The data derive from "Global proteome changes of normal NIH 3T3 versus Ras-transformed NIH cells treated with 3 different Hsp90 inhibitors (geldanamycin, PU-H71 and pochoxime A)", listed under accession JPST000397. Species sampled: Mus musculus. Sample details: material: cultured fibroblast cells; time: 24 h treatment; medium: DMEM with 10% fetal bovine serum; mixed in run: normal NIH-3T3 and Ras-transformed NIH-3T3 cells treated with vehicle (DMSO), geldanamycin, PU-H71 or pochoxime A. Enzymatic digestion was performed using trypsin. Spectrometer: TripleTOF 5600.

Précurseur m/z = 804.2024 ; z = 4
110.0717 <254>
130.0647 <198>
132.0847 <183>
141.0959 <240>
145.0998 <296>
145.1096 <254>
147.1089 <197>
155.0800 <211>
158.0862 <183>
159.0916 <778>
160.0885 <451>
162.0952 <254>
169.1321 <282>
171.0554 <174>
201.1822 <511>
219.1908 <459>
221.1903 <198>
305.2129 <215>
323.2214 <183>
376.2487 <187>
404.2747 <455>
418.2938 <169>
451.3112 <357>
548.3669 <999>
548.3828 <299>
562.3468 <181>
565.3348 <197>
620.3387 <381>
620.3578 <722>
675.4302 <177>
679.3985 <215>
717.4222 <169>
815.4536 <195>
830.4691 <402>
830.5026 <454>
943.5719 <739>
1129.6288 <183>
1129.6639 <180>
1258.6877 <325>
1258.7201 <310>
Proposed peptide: [iTRAQ8plex]-VSEPLLWELFLQAGPVVNTHMPK[iTRAQ8plex], probability 0.90
Formula: C136[13C]14H237N35[15N]2O38S; Calculated mass: 3212.7881 Da; Matched intensity: 47%; From protein: Splicing factor 3B subunit 4 (Sf3b4, Q8QZY9); Protein positions: 24-46; Protein's organism: Mus musculus; Neutral mass: 3212.780 Da
Assigned peaks:
548.3669: y2
159.0916: imm. W
943.5719: b6
620.3578: b3
404.2747: b1
830.5026: b5
451.3112: y1
1258.6877: b8
110.0717: imm. H
305.2129: tag ion
679.3985: y3
155.0800: int(GP)
1129.6639: b7
717.4222: b4